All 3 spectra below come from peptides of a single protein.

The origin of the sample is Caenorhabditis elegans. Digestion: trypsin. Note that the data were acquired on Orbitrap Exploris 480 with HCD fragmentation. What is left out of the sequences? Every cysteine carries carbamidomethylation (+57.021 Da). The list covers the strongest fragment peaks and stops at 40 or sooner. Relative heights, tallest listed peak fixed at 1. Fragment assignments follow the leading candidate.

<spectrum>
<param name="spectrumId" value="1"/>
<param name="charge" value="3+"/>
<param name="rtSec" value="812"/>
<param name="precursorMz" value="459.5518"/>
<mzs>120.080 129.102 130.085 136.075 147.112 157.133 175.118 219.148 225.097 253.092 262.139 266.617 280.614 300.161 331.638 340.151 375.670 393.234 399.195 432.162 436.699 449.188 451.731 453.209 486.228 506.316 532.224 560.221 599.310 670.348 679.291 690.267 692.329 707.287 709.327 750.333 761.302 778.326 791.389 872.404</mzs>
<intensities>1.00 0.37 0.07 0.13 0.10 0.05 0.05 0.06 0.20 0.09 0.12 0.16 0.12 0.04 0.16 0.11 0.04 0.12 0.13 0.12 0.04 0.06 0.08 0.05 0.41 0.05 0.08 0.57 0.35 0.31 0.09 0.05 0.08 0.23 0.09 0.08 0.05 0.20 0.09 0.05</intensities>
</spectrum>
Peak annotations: y1 +K (147.112); y2 +D (262.139); y3 +H (399.195); y4 +S (486.228); y5 +I (599.310); y5++ (300.161); y6 +A (670.348); b3 +CRD (432.162); b4 +Q (560.221); b4++ (280.614); b5 +F (707.287); b6 +A (778.326); y1-H2O (129.102); y1-NH3 (130.085); b5-NH3 (690.267); b6-NH3 (761.302); a4 (532.224); a5 (679.291); a6 (750.333); internal-SH (225.097); internal-HD (253.092); internal-ISHD (453.209); F immonium (120.080)
Match: CRDQFAISHDK [near certain, 99%]

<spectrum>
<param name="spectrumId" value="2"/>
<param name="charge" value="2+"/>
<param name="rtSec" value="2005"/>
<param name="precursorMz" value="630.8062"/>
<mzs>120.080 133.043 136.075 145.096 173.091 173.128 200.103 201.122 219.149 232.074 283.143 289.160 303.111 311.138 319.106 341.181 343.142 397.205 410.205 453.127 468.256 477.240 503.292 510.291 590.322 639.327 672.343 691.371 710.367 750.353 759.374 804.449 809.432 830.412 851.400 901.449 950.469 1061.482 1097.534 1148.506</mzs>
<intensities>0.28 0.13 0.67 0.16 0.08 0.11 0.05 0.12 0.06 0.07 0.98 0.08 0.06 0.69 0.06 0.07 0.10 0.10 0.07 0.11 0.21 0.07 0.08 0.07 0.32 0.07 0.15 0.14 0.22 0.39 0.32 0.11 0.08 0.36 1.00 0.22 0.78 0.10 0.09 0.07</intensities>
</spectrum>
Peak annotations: y3 +GGR (289.160); y5 +TL (503.292); y6 +S (590.322); y7 +C (750.353); y8 +T (851.400); y9 +V (950.469); y10 +F (1097.534); b2 +YF (311.138); b3 +V (410.205); a2 (283.143); internal-VT-CO (173.128); internal-VT (201.122); F immonium (120.080); C(cam) immonium (133.043); Y immonium (136.075)
Match: YFVTCSTLGGR [near certain, 99%]

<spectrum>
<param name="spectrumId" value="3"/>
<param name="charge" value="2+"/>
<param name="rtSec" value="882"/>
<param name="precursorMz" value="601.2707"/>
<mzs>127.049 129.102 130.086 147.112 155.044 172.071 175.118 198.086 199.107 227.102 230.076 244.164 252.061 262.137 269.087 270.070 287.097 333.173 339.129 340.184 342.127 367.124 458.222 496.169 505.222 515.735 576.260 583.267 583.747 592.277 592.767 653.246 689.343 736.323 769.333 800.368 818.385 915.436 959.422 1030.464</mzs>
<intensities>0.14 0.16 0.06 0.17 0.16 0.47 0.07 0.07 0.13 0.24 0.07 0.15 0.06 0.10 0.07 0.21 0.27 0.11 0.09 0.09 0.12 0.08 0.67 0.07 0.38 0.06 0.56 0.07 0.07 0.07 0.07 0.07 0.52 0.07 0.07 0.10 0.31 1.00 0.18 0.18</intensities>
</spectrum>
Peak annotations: y1 +K (147.112); y2 +D (262.137); y3 +A (333.173); y5 +GD (505.222); y6 +A (576.260); y7 +L (689.343); y8 +E (818.385); y9 +P (915.436); y9++ (458.222); y10 +D (1030.464); y10++ (515.735); b2 +GN (172.071); b3 +D (287.097); y1-H2O (129.102); y1-NH3 (130.086); y8-H2O (800.368); b2-NH3 (155.044); b3-H2O (269.087); b3-NH3 (270.070); b4-NH3 (367.124); b5-NH3 (496.169); b8-H2O (736.323); internal-PE-CO (199.107); internal-PE (227.102); internal-ND (230.076); internal-PEL (340.184); internal-DPE (342.127); internal-PELAGD (583.267)
Match: GNDPELAGDADK [near certain, 99%]

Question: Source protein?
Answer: Eukaryotic translation initiation factor 3 subunit B (eif-3.B, Q9XWI6).

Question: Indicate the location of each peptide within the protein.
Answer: CRDQFAISHDK (164-174), GNDPELAGDADK (188-199), YFVTCSTLGGR (571-581).

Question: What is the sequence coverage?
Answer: 34 of 725 residues, which is 5%.